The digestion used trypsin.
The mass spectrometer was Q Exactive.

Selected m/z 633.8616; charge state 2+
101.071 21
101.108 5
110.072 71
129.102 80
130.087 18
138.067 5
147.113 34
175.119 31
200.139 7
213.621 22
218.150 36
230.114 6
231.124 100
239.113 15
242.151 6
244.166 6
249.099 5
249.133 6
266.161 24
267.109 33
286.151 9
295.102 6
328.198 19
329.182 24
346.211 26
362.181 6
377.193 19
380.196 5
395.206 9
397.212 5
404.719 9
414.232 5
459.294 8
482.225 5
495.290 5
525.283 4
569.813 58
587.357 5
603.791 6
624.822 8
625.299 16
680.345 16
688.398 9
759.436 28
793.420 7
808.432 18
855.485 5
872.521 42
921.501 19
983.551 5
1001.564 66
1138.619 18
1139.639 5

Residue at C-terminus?
Lysine (K)

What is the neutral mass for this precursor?
With 1.00728 as the proton mass, (m/z − 1.00728) × 2 = 1265.709 Da.

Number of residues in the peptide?
11 residues.

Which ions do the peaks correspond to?
mz,ion
147.113,y1
218.150,y2
346.211,y3
459.294,y4
587.357,y5
688.398,y6
759.436,y7
872.521,y8
1001.564,y9
1138.619,y10
569.813,y10++
266.161,b2
395.206,b3
808.432,b7
404.719,b7++
129.102,y1-H2O
130.087,y1-NH3
200.139,y2-H2O
328.198,y3-H2O
329.182,y3-NH3
855.485,y8-NH3
983.551,y9-H2O
249.133,b2-NH3
377.193,b3-H2O
101.108,a1
230.114,int TQ
239.113,int HE-CO
242.151,int QI
249.099,int HE-H2O
267.109,int HE
414.232,int LATQ
101.071,immonium Q
110.072,immonium H

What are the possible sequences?
KHELATQIQAK (99%)